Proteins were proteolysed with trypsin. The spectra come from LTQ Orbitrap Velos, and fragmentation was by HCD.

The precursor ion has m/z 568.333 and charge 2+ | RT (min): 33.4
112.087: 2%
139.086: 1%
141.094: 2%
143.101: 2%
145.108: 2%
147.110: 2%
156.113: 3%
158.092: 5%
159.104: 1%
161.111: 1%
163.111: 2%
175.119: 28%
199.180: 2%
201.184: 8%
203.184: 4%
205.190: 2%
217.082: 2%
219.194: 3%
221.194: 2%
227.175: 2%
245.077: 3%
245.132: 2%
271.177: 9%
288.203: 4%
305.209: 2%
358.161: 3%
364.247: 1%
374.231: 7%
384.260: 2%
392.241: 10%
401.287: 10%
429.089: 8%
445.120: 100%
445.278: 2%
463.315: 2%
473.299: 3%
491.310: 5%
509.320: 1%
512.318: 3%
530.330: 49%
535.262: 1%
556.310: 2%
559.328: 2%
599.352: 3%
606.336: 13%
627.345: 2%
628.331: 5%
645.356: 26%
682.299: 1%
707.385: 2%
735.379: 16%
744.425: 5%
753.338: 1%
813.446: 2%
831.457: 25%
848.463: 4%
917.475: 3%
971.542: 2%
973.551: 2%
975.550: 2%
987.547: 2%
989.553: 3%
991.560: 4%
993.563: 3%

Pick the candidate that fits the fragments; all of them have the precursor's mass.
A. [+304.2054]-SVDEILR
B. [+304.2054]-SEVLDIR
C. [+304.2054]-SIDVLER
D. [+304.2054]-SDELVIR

A, peptide [+304.2054]-SVDEILR.

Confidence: secure, 99%
Peak identities: 112.087 = imm. R-NH3 | 158.092 = y1-NH3 | 175.119 = y1 | 199.180 = internal IL-CO | 217.082 = internal DE-CO | 227.175 = internal IL | 245.077 = internal DE | 271.177 = y2-NH3 | 288.203 = y2 | 305.209 = whole tag | 358.161 = internal DEI | 364.247 = a1 | 384.260 = y3-NH3 | 392.241 = b1 | 401.287 = y3 | 463.315 = a2 | 473.299 = b2-H2O | 491.310 = b2 | 512.318 = y4-H2O | 530.330 = y4 | 559.328 = precursor-H2O++ | 606.336 = b3 | 627.345 = y5-H2O | 628.331 = y5-NH3 | 645.356 = y5 | 707.385 = a4 | 735.379 = b4 | 744.425 = y6 | 848.463 = b5